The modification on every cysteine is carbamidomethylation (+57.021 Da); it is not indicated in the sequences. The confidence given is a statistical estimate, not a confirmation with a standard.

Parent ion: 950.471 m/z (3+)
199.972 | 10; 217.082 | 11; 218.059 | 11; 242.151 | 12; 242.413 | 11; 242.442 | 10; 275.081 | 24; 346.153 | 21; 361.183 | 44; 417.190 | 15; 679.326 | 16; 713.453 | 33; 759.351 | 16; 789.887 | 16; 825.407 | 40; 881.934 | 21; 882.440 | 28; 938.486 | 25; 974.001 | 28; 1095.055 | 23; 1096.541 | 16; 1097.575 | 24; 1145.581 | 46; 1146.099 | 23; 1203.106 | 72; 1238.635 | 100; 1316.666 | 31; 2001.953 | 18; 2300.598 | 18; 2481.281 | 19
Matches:
* GCGVADTELALLAGADRVEGTLFGN(+0.98)GER (0.40)
Peak assignments: y3 (361.18), y15^2 (789.89), y16^2 (825.41), y17^2 (881.93), y18^2 (938.49), y19^2 (974.00), y21^2 (1095.06), y22^2 (1145.58), y23^2 (1203.11), y24^2 (1238.64), y26^2 (1316.67), b2 (218.06), b3 (275.08), internal-DT (217.08), internal-LAG (242.15), y17^2+i (882.44)

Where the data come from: Species in the dataset: Anaerostipes caccae and Pseudoramibacter alactolyticus. Cleaved with trypsin. Note that the data were acquired on Q Exactive with HCD fragmentation.